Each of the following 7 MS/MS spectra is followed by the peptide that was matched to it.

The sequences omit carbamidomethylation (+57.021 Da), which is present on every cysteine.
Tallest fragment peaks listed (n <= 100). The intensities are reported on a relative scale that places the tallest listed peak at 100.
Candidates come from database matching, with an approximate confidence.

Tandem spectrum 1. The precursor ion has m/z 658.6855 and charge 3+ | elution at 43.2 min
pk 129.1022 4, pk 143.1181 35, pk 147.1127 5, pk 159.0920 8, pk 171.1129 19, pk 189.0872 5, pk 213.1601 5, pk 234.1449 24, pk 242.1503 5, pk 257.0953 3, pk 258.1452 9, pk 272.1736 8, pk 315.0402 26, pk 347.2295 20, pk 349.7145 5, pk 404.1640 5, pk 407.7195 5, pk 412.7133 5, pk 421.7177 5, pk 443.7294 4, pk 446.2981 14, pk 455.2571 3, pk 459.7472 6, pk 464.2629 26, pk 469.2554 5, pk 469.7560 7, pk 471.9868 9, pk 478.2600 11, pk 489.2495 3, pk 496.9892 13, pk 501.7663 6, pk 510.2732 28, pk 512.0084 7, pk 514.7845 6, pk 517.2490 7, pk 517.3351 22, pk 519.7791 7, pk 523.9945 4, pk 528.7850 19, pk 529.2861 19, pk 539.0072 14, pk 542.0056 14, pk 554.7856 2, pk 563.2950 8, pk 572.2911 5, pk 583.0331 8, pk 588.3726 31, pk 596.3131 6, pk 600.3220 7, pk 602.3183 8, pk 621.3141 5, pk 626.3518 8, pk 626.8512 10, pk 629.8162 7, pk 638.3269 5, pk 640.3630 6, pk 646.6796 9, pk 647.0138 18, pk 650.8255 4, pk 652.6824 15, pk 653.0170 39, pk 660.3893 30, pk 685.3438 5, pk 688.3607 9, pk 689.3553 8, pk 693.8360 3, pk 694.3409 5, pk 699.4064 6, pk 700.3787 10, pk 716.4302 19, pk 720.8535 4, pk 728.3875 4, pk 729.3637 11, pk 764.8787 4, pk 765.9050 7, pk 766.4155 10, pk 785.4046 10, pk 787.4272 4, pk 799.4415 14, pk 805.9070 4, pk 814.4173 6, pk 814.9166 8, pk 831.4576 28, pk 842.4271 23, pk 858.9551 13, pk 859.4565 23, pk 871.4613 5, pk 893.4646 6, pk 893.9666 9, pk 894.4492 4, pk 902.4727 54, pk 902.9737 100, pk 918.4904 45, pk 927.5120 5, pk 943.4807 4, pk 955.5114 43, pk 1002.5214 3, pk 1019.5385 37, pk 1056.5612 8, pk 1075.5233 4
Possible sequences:
- (+43.01)-AQTKKQGGITSDQAAVISK	0.90
Marked peaks:
- y1-H2O, 129.1022
- y1, 147.1127
- y2, 234.1449
- AAV internal, 242.1503
- y3, 347.2295
- y7-H2O(2+), 349.7145
- y8-NH3(2+), 407.7195
- y4, 446.2981
- y9(2+), 459.7472
- b9-NH3(2+), 469.7560
- y10(2+), 510.2732
- y5, 517.3351
- y6, 588.3726
- b12-NH3(2+), 621.3141
- b12(2+), 629.8162
- prec-H2O(3+), 652.6824
- prec-NH3(3+), 653.0170
- b13-NH3(2+), 685.3438
- y7-NH3, 699.4064
- y7, 716.4302
- b14-NH3(2+), 720.8535
- b14(2+), 729.3637
- b16-NH3(2+), 805.9070
- b16(2+), 814.4173
- b16(2+) M+1, 814.9166
- y8, 831.4576
- y9, 918.4904
- y10, 1019.5385

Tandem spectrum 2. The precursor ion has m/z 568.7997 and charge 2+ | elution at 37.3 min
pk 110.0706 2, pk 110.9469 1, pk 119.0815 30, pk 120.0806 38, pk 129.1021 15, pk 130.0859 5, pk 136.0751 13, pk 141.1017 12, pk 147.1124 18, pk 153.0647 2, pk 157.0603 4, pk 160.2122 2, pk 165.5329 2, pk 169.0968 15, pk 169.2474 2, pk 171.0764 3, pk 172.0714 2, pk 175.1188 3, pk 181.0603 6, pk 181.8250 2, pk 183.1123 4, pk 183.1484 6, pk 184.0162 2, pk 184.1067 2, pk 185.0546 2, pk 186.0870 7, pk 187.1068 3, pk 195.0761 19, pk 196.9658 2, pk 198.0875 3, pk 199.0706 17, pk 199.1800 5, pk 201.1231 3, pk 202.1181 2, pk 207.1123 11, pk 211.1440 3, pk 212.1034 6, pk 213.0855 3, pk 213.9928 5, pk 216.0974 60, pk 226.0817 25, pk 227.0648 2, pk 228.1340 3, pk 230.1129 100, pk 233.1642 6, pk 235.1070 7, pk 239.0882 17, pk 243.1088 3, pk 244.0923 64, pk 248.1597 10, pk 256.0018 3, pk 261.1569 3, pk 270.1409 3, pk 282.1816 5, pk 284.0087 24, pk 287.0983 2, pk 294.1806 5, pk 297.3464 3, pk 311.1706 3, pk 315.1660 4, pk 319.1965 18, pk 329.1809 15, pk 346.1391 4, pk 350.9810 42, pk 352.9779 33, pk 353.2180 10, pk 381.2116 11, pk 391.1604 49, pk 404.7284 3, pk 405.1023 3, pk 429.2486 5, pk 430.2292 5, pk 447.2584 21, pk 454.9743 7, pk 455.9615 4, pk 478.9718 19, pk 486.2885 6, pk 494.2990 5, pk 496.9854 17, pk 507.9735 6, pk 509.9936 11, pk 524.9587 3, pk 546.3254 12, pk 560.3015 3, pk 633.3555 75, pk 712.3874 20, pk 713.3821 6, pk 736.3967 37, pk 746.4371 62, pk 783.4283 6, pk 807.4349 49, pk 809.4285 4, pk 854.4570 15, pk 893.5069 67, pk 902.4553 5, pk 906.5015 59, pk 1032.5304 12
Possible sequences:
- NEFISVQATK	0.99
Marked peaks:
- Imm-F, 120.0806
- y1-H2O, 129.1021
- y1-NH3, 130.0859
- y1, 147.1124
- a2, 216.0974
- b2-H2O, 226.0817
- b2-NH3, 227.0648
- b2, 244.0923
- y2, 248.1597
- SVQ internal, 315.1660
- y3, 319.1965
- b3, 391.1604
- y4-H2O, 429.2486
- y4-NH3, 430.2292
- y4, 447.2584
- y5, 546.3254
- y6, 633.3555
- y7, 746.4371
- y8, 893.5069

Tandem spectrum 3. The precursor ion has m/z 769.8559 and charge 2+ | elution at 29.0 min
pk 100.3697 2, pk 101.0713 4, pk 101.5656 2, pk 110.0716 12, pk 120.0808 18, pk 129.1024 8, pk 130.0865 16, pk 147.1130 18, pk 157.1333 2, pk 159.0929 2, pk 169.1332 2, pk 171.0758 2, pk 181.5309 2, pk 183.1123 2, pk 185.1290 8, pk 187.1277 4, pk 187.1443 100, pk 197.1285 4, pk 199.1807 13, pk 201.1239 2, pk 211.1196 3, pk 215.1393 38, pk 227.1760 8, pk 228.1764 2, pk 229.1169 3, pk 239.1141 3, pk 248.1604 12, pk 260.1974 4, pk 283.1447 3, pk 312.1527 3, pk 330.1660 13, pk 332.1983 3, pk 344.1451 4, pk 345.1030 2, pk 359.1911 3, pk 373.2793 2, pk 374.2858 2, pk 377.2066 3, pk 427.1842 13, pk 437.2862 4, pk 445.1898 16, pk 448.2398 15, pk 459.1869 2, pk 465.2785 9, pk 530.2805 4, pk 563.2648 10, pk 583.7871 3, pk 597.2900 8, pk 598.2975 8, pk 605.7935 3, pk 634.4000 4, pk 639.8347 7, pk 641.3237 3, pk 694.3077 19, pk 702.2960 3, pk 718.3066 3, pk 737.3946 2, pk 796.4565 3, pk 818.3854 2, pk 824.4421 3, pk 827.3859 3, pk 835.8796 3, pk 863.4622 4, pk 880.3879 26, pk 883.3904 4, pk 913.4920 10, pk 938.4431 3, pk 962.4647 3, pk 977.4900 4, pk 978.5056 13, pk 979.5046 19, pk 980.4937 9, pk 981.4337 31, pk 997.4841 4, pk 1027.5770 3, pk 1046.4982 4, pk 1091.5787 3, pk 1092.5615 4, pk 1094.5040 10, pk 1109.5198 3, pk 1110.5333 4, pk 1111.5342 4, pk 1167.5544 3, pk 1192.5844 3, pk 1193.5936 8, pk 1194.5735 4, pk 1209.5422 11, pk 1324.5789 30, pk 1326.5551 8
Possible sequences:
- TLDDLTWMDAETK	0.99
Marked peaks:
- y1-H2O, 129.1024
- y1-NH3, 130.0865
- y1, 147.1130
- Imm-W, 159.0929
- a2, 187.1443
- b2-H2O, 197.1285
- LD-CO internal, 201.1239
- b2, 215.1393
- LD internal, 229.1169
- y2, 248.1604
- b3-H2O, 312.1527
- b3, 330.1660
- LDD internal, 344.1451
- y3-H2O, 359.1911
- y3, 377.2066
- b4-H2O, 427.1842
- b4, 445.1898
- y4, 448.2398
- y5, 563.2648
- y6, 694.3077
- b7-H2O, 827.3859
- y7, 880.3879
- y8, 981.4337
- y10, 1209.5422
- y11, 1324.5789

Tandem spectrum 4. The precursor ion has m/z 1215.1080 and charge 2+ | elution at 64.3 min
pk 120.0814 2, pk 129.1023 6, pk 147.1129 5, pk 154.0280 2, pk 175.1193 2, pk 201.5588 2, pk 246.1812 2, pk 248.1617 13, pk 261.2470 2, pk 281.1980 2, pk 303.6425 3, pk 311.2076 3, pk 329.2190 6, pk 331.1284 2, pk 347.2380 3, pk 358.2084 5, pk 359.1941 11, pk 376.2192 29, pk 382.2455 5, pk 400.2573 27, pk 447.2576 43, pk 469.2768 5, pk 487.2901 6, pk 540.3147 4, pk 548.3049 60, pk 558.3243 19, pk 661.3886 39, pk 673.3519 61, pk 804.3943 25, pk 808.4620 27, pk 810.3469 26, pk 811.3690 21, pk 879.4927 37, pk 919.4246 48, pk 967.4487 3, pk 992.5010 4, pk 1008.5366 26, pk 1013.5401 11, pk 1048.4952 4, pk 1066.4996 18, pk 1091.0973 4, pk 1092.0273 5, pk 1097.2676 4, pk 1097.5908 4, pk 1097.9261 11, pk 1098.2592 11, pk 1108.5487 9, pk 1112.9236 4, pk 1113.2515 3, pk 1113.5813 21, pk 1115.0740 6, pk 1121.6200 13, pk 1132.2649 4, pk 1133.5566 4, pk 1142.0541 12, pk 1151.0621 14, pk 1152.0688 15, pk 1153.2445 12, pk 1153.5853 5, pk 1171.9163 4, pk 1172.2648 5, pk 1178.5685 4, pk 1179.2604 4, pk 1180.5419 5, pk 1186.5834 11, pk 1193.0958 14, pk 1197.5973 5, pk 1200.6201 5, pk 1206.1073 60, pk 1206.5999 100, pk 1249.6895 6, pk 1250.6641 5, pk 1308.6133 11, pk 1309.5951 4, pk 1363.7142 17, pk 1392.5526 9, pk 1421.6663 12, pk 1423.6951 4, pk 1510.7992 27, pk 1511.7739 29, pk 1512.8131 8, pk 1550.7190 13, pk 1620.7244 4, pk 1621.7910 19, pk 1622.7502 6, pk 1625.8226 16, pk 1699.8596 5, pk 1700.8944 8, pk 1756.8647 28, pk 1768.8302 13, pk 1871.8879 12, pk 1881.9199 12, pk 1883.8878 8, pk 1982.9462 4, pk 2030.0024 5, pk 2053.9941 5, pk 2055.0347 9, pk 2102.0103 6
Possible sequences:
- KSIASADMDFNQLEAFLTAQTK	0.99
Marked peaks:
- Imm-F, 120.0814
- y1-H2O, 129.1023
- y1, 147.1129
- y2, 248.1617
- b3-H2O, 311.2076
- b3, 329.2190
- y3-H2O, 358.2084
- y3-NH3, 359.1941
- y3, 376.2192
- b4-H2O, 382.2455
- b4, 400.2573
- y4, 447.2576
- b5-H2O, 469.2768
- b5, 487.2901
- b6-H2O, 540.3147
- y5, 548.3049
- b6, 558.3243
- y6, 661.3886
- b7, 673.3519
- b8, 804.3943
- y7, 808.4620
- b15(2+), 811.3690
- y8, 879.4927
- b9, 919.4246
- y9, 1008.5366
- b10-H2O, 1048.4952
- b10, 1066.4996
- y10, 1121.6200
- b21-NH3(2+), 1133.5566
- b21(2+), 1142.0541
- y21(2+), 1151.0621
- b11, 1180.5419
- prec-H2O(2+), 1206.1073
- prec-NH3(2+), 1206.5999
- y11, 1249.6895
- y12, 1363.7142
- b13, 1421.6663
- y13, 1510.7992
- b14, 1550.7190
- y14, 1625.8226
- y15, 1756.8647
- b16, 1768.8302
- y16, 1871.8879
- b17, 1881.9199
- b18, 1982.9462
- b19, 2053.9941

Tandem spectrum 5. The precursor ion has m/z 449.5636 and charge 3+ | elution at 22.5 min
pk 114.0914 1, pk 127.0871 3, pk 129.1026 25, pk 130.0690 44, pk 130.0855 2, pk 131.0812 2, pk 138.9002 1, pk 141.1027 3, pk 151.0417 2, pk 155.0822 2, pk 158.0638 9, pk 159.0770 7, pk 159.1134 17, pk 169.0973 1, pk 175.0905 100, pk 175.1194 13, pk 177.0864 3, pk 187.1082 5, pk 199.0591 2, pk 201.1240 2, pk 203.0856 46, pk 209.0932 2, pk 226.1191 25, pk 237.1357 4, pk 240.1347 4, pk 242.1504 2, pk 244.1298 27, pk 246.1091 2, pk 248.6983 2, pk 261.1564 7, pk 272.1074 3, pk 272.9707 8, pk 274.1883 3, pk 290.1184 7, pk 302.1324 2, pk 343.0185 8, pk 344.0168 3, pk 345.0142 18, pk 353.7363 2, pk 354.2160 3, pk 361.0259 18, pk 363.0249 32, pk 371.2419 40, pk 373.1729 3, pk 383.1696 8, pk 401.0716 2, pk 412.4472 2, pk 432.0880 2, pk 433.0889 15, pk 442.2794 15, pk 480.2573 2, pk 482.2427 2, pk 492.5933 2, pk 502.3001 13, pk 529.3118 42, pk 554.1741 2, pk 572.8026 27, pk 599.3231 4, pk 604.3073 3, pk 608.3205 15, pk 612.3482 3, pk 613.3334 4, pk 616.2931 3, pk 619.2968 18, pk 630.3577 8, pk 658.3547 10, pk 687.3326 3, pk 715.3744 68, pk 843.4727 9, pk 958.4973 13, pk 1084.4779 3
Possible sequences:
- MASVDKGESAPVR	0.99
Marked peaks:
- AS-CO internal, 131.0812
- AP-CO internal, 141.1027
- AS internal, 159.0770
- SV-CO internal, 159.1134
- AP internal, 169.0973
- a2, 175.0905
- y1, 175.1194
- SV internal, 187.1082
- b2, 203.0856
- DK internal, 244.1298
- b3-H2O, 272.1074
- y2, 274.1883
- b3, 290.1184
- y3-NH3, 354.2160
- y3, 371.2419
- ASVD internal, 373.1729
- y4, 442.2794
- y5, 529.3118
- y11(2+), 572.8026
- y12-H2O(2+), 599.3231
- y12(2+), 608.3205
- y6, 658.3547
- y7, 715.3744
- y8, 843.4727
- y9, 958.4973

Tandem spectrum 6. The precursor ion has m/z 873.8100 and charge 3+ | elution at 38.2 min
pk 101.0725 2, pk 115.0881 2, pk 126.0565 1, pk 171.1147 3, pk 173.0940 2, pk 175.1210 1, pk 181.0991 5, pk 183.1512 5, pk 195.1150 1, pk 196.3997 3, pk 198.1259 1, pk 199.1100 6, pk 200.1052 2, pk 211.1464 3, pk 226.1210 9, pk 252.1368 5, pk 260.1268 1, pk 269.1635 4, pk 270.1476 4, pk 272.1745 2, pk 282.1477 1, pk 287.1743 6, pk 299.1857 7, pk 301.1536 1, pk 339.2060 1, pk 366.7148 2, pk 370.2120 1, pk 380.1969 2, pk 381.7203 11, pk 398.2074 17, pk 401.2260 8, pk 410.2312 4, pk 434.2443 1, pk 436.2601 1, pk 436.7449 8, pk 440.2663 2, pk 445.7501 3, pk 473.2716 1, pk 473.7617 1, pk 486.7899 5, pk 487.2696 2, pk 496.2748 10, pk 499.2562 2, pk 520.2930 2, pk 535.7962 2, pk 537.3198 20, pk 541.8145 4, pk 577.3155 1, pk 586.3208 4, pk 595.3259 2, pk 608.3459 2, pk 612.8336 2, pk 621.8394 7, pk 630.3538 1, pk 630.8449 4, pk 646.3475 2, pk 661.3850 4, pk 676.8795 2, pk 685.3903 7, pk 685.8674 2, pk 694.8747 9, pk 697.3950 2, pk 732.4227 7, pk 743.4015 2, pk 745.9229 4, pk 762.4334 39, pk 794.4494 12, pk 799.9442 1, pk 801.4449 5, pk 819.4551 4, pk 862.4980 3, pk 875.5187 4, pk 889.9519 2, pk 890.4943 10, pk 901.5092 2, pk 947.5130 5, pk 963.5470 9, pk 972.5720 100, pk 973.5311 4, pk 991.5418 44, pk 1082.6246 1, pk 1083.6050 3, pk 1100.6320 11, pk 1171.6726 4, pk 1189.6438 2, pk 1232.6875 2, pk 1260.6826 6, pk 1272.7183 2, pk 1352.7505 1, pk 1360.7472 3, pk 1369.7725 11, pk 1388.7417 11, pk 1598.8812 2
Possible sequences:
- (+42.01)-GRAARPTPAASATPTAQPLPQPPAPR	0.99
Marked peaks:
- Imm-Q, 101.0725
- PT-CO internal, 171.1147
- AT internal, 173.0940
- y1, 175.1210
- PT-H2O internal, 181.0991
- PL-CO internal, 183.1512
- PP internal, 195.1150
- QP-CO internal, 198.1259
- PT internal, 199.1100
- AQ internal, 200.1052
- PL internal, 211.1464
- QP internal, 226.1210
- TPA-H2O internal, 252.1368
- SAT internal, 260.1268
- y5(2+), 269.1635
- TPA internal, 270.1476
- y2, 272.1745
- a3, 299.1857
- TAQ internal, 301.1536
- QPL internal, 339.2060
- y7(2+), 381.7203
- PTAQ internal, 398.2074
- QPLP internal, 436.2601
- y4, 440.2663
- y9(2+), 486.7899
- b10-H2O(2+), 487.2696
- b10(2+), 496.2748
- PAASAT internal, 499.2562
- y5-NH3, 520.2930
- y5, 537.3198
- PTAQPL internal, 608.3459
- y13-NH3(2+), 676.8795
- y13(2+), 685.3903
- y7, 762.4334
- y8, 875.5187
- y9, 972.5720
- y10-NH3, 1083.6050
- y10, 1100.6320
- y11, 1171.6726
- y12, 1272.7183
- y13-NH3, 1352.7505
- y13, 1369.7725

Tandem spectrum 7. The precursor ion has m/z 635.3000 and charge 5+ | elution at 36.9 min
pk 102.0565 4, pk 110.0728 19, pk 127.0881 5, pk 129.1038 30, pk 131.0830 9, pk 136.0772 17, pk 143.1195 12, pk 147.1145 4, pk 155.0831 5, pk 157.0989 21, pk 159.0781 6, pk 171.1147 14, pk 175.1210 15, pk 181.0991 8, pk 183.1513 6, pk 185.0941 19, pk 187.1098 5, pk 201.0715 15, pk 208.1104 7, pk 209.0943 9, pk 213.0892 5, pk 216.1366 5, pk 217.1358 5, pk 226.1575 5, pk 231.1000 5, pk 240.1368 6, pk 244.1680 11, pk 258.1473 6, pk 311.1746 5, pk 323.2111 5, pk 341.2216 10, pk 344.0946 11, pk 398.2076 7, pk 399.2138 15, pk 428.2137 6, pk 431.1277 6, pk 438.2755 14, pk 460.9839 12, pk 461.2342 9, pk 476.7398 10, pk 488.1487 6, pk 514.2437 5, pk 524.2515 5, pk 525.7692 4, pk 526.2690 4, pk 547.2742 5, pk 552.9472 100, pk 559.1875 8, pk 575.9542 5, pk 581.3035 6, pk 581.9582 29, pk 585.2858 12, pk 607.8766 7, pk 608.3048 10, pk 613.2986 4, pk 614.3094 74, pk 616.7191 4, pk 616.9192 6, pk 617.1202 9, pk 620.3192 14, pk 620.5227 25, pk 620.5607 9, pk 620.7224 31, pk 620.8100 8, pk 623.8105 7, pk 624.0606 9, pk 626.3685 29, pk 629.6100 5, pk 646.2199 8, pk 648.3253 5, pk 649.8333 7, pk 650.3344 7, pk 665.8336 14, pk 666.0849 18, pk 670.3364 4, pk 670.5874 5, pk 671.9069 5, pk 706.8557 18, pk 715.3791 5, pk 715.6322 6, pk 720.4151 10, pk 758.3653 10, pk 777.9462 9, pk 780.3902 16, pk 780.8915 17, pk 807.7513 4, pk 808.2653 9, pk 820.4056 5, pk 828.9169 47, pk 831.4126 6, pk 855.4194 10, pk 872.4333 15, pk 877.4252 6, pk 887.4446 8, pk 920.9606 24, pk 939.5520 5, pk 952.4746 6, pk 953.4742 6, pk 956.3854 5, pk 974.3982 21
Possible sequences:
- (+42.01)-ERVASASAGSCDVPSPFNHRPGSHLDSHR	0.90
Marked peaks:
- Imm-E, 102.0565
- Imm-H, 110.0728
- y1, 175.1210
- VAS-H2O internal, 240.1368
- VAS internal, 258.1473
- y3, 399.2138
- y4, 514.2437
- y14(3+), 552.9472
- y10(2+), 581.3035
- y15(3+), 581.9582
- y16(3+), 614.3094
- y11(2+), 649.8333
- y11(2+) M+1, 650.3344
- y12(2+), 706.8557
- y13(2+), 780.3902
- y13(2+) M+1, 780.8915
- y14-NH3(2+), 820.4056
- y14(2+), 828.9169
- y15(2+), 872.4333
- y16(2+), 920.9606

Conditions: The sample was obtained from Homo sapiens. Spectra were acquired by HCD fragmentation.